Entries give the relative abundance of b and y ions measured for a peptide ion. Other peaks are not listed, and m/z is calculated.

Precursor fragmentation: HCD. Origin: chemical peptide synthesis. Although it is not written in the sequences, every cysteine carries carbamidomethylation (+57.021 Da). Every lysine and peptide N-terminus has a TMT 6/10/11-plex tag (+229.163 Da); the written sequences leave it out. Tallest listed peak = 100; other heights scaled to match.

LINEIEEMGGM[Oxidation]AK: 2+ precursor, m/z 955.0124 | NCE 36
```text
> 1566.771  3 [y12]
> 1533.749  2 [b12]
> 1462.712  2 [b11]
> 1453.686  4 [y11]
> 1315.677  14 [b10]
> 1258.655  11 [b9]
> 1210.601  5 [y9]
> 1201.634  18 [b8]
> 1097.517  7 [y8]
> 1070.593  42 [b7]
> 968.474  5 [y7]
> 941.551  41 [b6]
> 839.432  7 [y6]
> 812.508  36 [b5]
> 708.391  9 [y5]
> 699.424  78 [b4]
> 651.370  3 [y4]
> 594.348  2 [y3]
> 570.381  32 [b3]
> 456.338  52 [b2]
> 447.313  34 [y2]
> 376.276  50 [y1]
> 343.254  100 [b1]
```

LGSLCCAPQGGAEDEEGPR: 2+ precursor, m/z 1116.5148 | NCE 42
```text
> 1241.539  9 [y12]
> 1016.428  7 [y10]
> 991.490  9 [b7]
> 959.406  5 [y9]
> 920.453  16 [b6]
> 760.422  21 [b5]
> 702.305  14 [y6]
> 600.392  26 [b4]
> 587.278  67 [y5]
> 487.308  71 [b3]
> 458.236  32 [y4]
> 400.276  46 [b2]
> 343.254  53 [b1]
> 329.193  100 [y3]
> 272.172  15 [y2]
> 175.119  35 [y1]
```

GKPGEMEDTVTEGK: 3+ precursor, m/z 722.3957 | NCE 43
```text
> 1521.730  2 [y12]
> 1403.724  2 [b9]
> 1367.656  2 [y10]
> 1302.676  8 [b8]
> 1238.614  2 [y9]
> 1187.649  2 [b7]
> 1107.573  3 [y8]
> 1058.607  1 [b6]
> 978.531  6 [y7]
> 927.566  6 [b5]
> 863.504  13 [y6]
> 798.524  2 [b4]
> 762.456  12 [y5]
> 751.900  3 [b10²⁺]
> 702.366  18 [b9²⁺]
> 663.387  65 [y4]
> 651.842  100 [b8²⁺]
> 644.450  27 [b2]
> 594.328  21 [b7²⁺]
> 562.340  37 [y3]
> 529.807  12 [b6²⁺]
> 464.287  60 [b5²⁺]
> 433.297  93 [y2]
> 399.766  9 [b4²⁺]
> 376.276  27 [y1]
> 371.255  1 [b3²⁺]
> 322.728  21 [b2²⁺]
> 287.192  18 [b1]
```

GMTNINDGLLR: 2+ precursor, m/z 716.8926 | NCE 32
```text
> 1258.666  14 [b10]
> 1146.594  10 [y10]
> 1145.582  15 [b9]
> 1032.498  20 [b8]
> 1015.553  10 [y9]
> 975.477  73 [b7]
> 914.505  5 [y8]
> 860.450  8 [b6]
> 800.462  8 [y7]
> 746.407  11 [b5]
> 633.323  8 [b4]
> 573.336  2 [y5]
> 519.280  6 [b3]
> 458.309  100 [y4]
> 418.232  9 [b2]
> 288.203  3 [y2]
> 287.192  8 [b1]
> 175.119  31 [y1]
```

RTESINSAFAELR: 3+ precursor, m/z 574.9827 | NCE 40
```text
> 1337.670  4 [y12]
> 1236.622  4 [y11]
> 1235.658  2 [b9]
> 1107.579  7 [y10]
> 1088.590  16 [b8]
> 1020.547  6 [y9]
> 1017.553  7 [b7]
> 930.521  10 [b6]
> 907.463  35 [y8]
> 816.478  7 [b5]
> 793.420  35 [y7]
> 774.915  5 [b12²⁺]
> 718.373  11 [b11²⁺]
> 706.388  31 [y6]
> 703.394  15 [b4]
> 653.851  20 [b10²⁺]
> 635.351  56 [y5]
> 618.333  38 [b9²⁺]
> 616.362  8 [b3]
> 544.799  62 [b8²⁺]
> 509.280  48 [b7²⁺]
> 488.283  39 [y4]
> 465.764  44 [b6²⁺]
> 417.246  13 [y3]
> 408.742  8 [b5²⁺]
> 386.271  3 [b1]
> 352.200  36 [b4²⁺]
> 308.684  33 [b3²⁺]
> 288.203  100 [y2]
> 244.163  4 [b2²⁺]
> 193.639  8 [b1²⁺]
> 175.119  90 [y1]
```